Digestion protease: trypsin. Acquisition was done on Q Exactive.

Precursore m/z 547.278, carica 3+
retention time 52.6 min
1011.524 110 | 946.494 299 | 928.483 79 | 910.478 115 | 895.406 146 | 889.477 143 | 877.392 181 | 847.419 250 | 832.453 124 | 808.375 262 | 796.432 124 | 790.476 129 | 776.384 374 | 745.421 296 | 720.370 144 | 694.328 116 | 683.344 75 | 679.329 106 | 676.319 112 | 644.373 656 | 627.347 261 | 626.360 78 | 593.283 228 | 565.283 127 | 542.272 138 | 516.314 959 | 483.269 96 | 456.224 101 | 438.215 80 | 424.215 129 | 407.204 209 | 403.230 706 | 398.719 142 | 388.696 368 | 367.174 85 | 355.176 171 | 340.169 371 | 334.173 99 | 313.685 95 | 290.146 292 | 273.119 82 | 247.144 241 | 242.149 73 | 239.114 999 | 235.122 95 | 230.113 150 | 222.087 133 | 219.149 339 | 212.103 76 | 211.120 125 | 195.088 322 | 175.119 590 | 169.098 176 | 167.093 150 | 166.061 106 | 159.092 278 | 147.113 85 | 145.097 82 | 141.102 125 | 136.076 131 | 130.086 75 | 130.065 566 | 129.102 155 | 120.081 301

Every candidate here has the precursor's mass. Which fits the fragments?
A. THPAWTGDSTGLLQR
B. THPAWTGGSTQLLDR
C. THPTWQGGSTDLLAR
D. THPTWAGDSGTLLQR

B

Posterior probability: 99%
Marked peaks: [(175.12, "y1"), (290.15, "y2"), (403.23, "y3"), (516.31, "y4"), (644.37, "y5"), (745.42, "y6"), (832.45, "y7"), (889.48, "y8"), (946.49, "y9"), (239.11, "b2"), (407.20, "b4"), (593.28, "b5"), (694.33, "b6"), (808.38, "b8"), (895.41, "b9"), (273.12, "y2-NH3"), (626.36, "y5-H2O"), (627.35, "y5-NH3"), (313.69, "y5-H2O²⁺"), (928.48, "y9-H2O"), (676.32, "b6-H2O"), (367.17, "b7-H2O²⁺"), (877.39, "b9-H2O"), (211.12, "a2"), (141.10, "internal PA-CO"), (169.10, "internal PA"), (212.10, "internal TQ-H2O"), (230.11, "internal TQ"), (242.15, "internal QL"), (355.18, "internal PAW"), (456.22, "internal PAWT"), (159.09, "W immonium")]